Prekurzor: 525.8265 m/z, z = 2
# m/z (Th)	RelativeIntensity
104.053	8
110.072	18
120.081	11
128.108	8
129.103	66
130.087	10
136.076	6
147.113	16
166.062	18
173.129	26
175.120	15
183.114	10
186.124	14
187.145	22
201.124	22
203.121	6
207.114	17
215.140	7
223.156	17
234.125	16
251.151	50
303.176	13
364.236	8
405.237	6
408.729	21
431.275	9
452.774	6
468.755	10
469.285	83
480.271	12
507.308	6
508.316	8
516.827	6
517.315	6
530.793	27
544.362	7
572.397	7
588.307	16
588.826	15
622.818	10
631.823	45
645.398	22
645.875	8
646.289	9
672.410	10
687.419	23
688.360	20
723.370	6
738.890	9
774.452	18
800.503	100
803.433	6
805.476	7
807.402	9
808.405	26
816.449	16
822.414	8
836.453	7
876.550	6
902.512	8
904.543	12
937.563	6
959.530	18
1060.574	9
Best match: LHLDRLGVK
Conf.: almost certain, 99%
PTMs: none | Molecular formula: C47H83N15O12 | Monoisotopic mass: 1049.6346 Da | Precursor error: +3.7 ppm | Protein's organism: Nitratidesulfovibrio vulgaris | Observed mass: 1049.638 Da
Assigned peaks: 147.113 = y1, 572.397 = y5, 687.419 = y6, 800.503 = y7, 937.563 = y8, 469.285 = y8++, 251.151 = b2, 364.236 = b3, 805.476 = b7, 904.543 = b8, 452.774 = b8++, 129.103 = y1-H2O, 130.087 = y1-NH3, 223.156 = a2, 876.550 = a8, 516.827 = precursor-H2O++, 517.315 = precursor-NH3++, 110.072 = immonium H
Another precursor seems to contribute: VTLSDTGQETLKGAR/3 at m/z 525.95, with 175.120 = y1, 201.124 = b2, 431.275 = y4, 544.362 = y5, 774.452 = y7, 902.512 = y8, 959.530 = y9, 1060.574 = y10

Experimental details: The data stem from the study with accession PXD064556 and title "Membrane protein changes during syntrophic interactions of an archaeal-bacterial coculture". Species listed for the study: Nitratidesulfovibrio vulgaris str. Hildenborough and Methanococcus maripaludis S2. The sample: material: whole cells; medium: CCMA medium, anaerobic, 37 °C; time: stationary phase. Protein digestion was performed with trypsin. These are HCD spectra acquired on Orbitrap Exploris 480.